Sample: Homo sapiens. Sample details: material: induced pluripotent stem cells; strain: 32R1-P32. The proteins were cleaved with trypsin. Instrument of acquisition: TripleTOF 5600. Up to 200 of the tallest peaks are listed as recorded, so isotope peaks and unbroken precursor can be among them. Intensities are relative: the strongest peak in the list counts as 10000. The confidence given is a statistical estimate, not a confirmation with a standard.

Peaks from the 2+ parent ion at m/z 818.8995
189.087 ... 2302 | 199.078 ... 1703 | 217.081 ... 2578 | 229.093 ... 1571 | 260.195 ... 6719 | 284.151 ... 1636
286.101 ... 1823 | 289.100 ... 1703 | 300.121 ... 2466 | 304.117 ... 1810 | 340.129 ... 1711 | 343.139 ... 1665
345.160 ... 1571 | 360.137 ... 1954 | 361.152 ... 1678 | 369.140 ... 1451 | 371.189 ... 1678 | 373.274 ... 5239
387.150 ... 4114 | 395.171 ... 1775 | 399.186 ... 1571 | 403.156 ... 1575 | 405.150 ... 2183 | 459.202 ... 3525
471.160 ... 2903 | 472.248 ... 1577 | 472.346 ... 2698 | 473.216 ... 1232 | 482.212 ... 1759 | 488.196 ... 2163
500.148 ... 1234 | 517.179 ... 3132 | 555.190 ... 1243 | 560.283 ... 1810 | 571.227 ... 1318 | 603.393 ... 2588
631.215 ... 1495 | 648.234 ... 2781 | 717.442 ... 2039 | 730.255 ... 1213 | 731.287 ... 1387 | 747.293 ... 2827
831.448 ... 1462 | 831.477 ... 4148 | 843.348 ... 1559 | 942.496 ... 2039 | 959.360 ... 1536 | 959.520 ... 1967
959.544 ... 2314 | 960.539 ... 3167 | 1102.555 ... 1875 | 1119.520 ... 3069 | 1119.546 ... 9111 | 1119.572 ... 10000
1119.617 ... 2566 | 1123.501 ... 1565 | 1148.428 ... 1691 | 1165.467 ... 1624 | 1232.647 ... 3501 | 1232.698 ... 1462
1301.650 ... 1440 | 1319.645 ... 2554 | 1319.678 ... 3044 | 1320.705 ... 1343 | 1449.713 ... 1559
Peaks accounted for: 189.087 (b2), 260.195 (y2), 300.121 (b3-H2O), 345.160 (int(NMV)), 361.152 (int(SLC[+57.0215])), 373.274 (y3), 387.150 (b4-H2O), 459.202 (int(NNMV)), 472.346 (y4), 517.179 (int(C[+57.0215]QNN)), 560.283 (y9++), 603.393 (y5), 717.442 (y6), 831.477 (y7), 942.496 (y8-NH3), 959.544 (y8), 1102.555 (y9-NH3), 1119.572 (y9), 1148.428 (b10-NH3), 1165.467 (b10), 1232.647 (y10), 1301.650 (y11-H2O), 1319.678 (y11)
Call: TSESLC[+57.0215]QNNMVILK - 99%
Precursor error: -7.1 ppm
Cleavages seen: 11 of 13
Observed mass: 1635.784 Da